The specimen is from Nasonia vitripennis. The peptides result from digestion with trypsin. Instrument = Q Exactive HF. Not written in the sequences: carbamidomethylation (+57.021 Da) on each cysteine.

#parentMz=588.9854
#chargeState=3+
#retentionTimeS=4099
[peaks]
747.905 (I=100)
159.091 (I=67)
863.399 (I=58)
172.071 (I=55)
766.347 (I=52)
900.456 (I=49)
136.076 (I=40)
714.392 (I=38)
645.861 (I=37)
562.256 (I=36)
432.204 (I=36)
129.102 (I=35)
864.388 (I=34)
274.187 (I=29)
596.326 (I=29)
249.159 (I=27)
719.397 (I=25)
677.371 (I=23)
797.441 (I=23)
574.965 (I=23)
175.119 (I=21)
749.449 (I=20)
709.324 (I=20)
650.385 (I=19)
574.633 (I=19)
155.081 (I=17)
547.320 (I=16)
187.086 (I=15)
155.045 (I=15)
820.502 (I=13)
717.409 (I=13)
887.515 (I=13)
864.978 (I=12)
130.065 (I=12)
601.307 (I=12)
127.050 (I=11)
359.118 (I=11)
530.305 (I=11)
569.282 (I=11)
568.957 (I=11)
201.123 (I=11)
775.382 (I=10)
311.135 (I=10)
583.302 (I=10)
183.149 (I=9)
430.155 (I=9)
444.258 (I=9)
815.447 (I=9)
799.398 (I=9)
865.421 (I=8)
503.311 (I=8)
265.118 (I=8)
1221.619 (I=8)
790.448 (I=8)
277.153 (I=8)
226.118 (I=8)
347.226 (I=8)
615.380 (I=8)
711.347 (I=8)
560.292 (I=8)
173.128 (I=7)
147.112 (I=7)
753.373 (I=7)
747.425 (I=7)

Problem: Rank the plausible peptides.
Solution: GNVGFVFTRGDLVEVR
Confidence in the match: very high
Other possibilities: none found

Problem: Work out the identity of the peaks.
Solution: b2-NH3 (155.045); b2 (172.071); y1 (175.119); y2 (274.187); b4-NH3 (311.135); y10++ (596.326); y5 (615.380); y11++ (645.861); y12++ (719.397); y13++ (747.905); y14++ (797.441)
Likely co-fragmented peptide: KGPNGFLWPGFGENSR/3 at m/z 588.29, with y5 (562.256); b6 (601.307); y6 (709.324); b7 (714.392); y7 (766.347); y8 (863.399)